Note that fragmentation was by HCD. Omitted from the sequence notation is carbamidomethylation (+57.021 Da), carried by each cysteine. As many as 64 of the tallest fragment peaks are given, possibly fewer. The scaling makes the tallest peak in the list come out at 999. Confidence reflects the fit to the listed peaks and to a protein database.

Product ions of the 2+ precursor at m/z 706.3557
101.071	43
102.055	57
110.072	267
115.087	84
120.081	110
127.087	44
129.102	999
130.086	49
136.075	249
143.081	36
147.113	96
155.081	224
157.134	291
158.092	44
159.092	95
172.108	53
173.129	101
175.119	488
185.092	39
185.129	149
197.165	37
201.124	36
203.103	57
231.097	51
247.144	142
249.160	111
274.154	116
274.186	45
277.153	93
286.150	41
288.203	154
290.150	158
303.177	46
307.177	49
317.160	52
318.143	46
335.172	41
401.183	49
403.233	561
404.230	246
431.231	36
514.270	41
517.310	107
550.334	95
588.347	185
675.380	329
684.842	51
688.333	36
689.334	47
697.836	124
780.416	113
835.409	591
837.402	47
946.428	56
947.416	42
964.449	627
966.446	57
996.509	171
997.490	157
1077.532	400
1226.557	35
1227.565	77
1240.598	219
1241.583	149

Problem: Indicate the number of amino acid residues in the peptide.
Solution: It contains 11 residues.

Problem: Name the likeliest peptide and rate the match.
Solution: (+43.01)-KYLECSALTQR [very strong]

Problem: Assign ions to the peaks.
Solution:
101.071 → Imm-Q
102.055 → Imm-E
136.075 → Imm-Y
157.134 → int(AL-CO)
158.092 → y1-NH3
172.108 → b1
175.119 → y1
185.129 → int(AL)
249.160 → int(YL-CO)
277.153 → int(YL)
286.150 → y2-NH3
303.177 → y2
307.177 → a2
317.160 → b2-H2O
318.143 → b2-NH3
335.172 → b2
431.231 → b3-NH3
517.310 → y4
588.347 → y5
675.380 → y6
697.836 → precursor-NH3 2+
835.409 → y7
964.449 → y8
1077.532 → y9
1240.598 → y10

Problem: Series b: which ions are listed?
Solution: b1 and b2.

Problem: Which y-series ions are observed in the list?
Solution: y1, y2, y4, y5, y6, y7, y8, y9 and y10.

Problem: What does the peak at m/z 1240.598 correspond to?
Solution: m/z 1240.598 is labelled y10, which refers to the last 10 residues (YLECSALTQR), charge 1+.

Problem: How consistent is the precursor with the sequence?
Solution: The m/z calculates to 706.3536, so the error is +3.0 ppm.